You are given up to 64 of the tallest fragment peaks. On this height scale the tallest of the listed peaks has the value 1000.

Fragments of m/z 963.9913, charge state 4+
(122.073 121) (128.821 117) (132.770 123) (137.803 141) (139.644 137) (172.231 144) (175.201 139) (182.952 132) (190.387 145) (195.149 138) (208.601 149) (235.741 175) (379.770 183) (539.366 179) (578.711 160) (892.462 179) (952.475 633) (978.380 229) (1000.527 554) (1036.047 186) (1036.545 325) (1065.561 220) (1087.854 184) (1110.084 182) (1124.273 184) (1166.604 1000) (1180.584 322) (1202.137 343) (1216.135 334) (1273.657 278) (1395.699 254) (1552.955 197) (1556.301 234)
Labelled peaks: 952.48 [y9], 1065.56 [y10 +I], 1180.58 [y11 +D], 1000.53 [b17^2], 1036.05 [b18^2 +A], 1166.60 [b20^2 +FN], 1216.14 [b21^2 +V], 1036.55 [b18^2+i]
Candidates, best first:
1. VDLLDRDGETLEQFRVIAFNVNQDISSSMQTLAK	0.60
Neutral mass: 3851.936 Da

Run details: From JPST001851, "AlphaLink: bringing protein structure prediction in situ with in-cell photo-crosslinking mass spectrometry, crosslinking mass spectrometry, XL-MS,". This sample is of Escherichia coli origin. Enzyme used for proteolysis: trypsin. Analysis was carried out on Orbitrap Fusion Lumos.